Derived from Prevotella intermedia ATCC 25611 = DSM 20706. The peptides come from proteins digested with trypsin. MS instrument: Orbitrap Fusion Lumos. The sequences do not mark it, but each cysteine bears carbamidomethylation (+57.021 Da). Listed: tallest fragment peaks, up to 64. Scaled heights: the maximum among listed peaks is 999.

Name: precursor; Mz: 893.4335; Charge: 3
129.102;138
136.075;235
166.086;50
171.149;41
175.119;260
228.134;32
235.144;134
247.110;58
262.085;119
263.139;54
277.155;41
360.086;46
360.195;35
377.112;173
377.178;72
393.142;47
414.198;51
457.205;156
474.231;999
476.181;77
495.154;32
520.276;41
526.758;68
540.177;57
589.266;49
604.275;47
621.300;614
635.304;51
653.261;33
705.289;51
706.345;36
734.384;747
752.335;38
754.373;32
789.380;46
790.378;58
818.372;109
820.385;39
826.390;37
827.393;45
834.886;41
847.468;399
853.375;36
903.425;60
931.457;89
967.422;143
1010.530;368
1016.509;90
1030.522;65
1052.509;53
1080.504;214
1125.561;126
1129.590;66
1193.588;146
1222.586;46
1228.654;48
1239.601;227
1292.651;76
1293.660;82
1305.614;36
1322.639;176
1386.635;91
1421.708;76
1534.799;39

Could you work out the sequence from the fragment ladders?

The precursor ion (m/z 893.4335, charge 3+) has a neutral mass of 2677.279 Da.

Series: y; read from: C-terminus; start: water plus a proton (19.018):
y1 175.119: +156.101 = R
y3 377.178: +202.059 = a mass that would fit A + M, or D + S
y4 474.231: +97.053 = P
y5 621.300: +147.069 = F
y6 734.384: +113.084 = L/I
y7 847.468: +113.084 = L/I
y8 1010.530: +163.062 = Y
y9 1125.561: +115.031 = D
y10 1239.601: +114.040 = N
y11 1386.635: +147.034 = M(+15.99)
Difference between MH+ and the last y ion: 1291.65 = a gap of unknown composition

From a start of one proton (1.007), the b ions read from the N-terminal end:
b2 263.139: +262.132 = a mass that would fit V + Y
b4 520.276: +257.137 = a mass that would fit E + K, or R + T
b5 635.304: +115.028 = D
b6 706.345: +71.041 = A
b7 853.375: +147.030 = M(+15.99)
b? 967.422: +114.047 = a gap consistent with N, or G + G
b? 1080.504: +113.082 = L/I
b? 1193.588: +113.084 = L/I
b? 1292.651: +99.063 = V

That gives <gap 262.132><gap 257.137>DAM(ox)<gap 114.047>LLVM(ox)NDYLLFP<gap 202.059>R; these steps do not settle the rest. Read L as L or I.

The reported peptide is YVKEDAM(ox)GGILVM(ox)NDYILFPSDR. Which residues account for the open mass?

The gap of 262.132 is YV, calculated 262.132.
The gap of 257.137 is KE, calculated 257.138.
The gap of 114.047 is GG, calculated 114.043.
The gap of 202.059 is SD, calculated 202.059.
Its calculated mass is 2677.277 Da, and the precursor gives 2677.279.

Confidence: confident
Marked peaks: 175.119 y1+ | 377.178 y3+ | 474.231 y4+ | 621.300 y5+ | 734.384 y6+ | 847.468 y7+ | 1010.530 y8+ | 1125.561 y9+ | 1239.601 y10+ | 1386.635 y11+ | 263.139 b2+ | 520.276 b4+ | 635.304 b5+ | 706.345 b6+ | 853.375 b7+ | 967.422 b9+ | 1080.504 b10+ | 1193.588 b11+ | 1292.651 b12+ | 834.886 b15++ | 457.205 y4-NH3+ | 604.275 y5-NH3+ | 1222.586 y10-NH3+ | 1322.639 y11-CH4SO+ | 1421.708 y12-CH4SO+ | 1534.799 y13-CH4SO+ | 789.380 b7-CH4SO+ | 903.425 b9-CH4SO+ | 1016.509 b10-CH4SO+ | 1129.590 b11-CH4SO+ | 1228.654 b12-CH4SO+ | 235.144 a2+ | 1052.509 a10+ | 228.134 int GGI | 247.110 int VM(ox) | 262.085 int M(ox)N | 277.155 int YI | 360.195 int LVM(ox) | 377.112 int M(ox)ND | 393.142 int NDY | 476.181 int VM(ox)ND | 540.177 int M(ox)NDY | 136.075 imm(Y) | 1293.660 b12+ 13C